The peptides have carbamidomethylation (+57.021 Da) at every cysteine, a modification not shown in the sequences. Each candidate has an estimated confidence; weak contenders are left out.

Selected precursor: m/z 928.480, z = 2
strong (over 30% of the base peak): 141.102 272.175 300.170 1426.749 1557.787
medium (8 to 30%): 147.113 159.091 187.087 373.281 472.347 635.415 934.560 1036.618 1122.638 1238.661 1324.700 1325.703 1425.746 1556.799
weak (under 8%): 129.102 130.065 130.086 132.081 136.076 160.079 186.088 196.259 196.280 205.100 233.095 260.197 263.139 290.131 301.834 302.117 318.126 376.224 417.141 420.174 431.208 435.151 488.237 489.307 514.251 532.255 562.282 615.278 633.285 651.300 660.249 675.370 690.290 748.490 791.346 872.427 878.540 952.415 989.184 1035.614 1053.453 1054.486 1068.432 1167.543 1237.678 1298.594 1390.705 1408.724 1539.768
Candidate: LWMTSDSTGEIYVLLK, probability 99%
Modifications: none
Chemical formula: C85H134N18O26S
Monoisotopic mass: 1854.9437 Da
Share of listed intensity explained: 69%
Backbone bonds with an ion: 13 of 15
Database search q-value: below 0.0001
Protein: Pyrroloquinoline quinone-dependent pyranose dehydrogenase beta-propeller domain-containing protein (SMACR_09305, A0A8S8ZWW0)
Protein positions: 421-436
Taxon: Sordaria macrospora
Precursor neutral mass: 1854.945 Da
Order taken from the database: L1-W2, G9-E10
Assigned peaks: 147.113 [y1 +K], 260.197 [y2 +L], 373.281 [y3 +L], 472.347 [y4 +V], 635.415 [y5 +Y], 748.490 [y6 +I], 934.560 [y8 +GE], 1035.614 [y9 +T], 1122.638 [y10 +S], 1237.678 [y11 +D], 1324.700 [y12 +S], 1425.746 [y13 +T], 1556.799 [y14 +M], 300.170 [b2 +LW], 431.208 [b3 +M], 532.255 [b4 +T], 129.102 [y1-H2O], 130.086 [y1-NH3], 1408.724 [y13-NH3], 1539.768 [y14-NH3], 514.251 [b4-H2O], 272.175 [a2], 205.100 [int(MT-CO)], 233.095 [int(MT)], 263.139 [int(YV)], 290.131 [int(WM-CO)], 318.126 [int(WM)], 376.224 [int(IYV)], 435.151 [int(MTSD)], 489.307 [int(IYVL)], 136.076 [imm Y], 159.091 [imm W], 1325.703 [y12 isotope], 1426.749 [y13 isotope]

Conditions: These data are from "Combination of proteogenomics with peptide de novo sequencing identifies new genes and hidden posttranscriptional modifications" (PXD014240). The sample originates from Sordaria macrospora. Sample conditions: strain: R19027 (wild type); genotype: wild type; genome: PRJNA391581; material: mycelium; time: 7 days; medium: BMM liquid medium; method: trypsin digestion, pH 8. Proteins were cut into peptides with trypsin.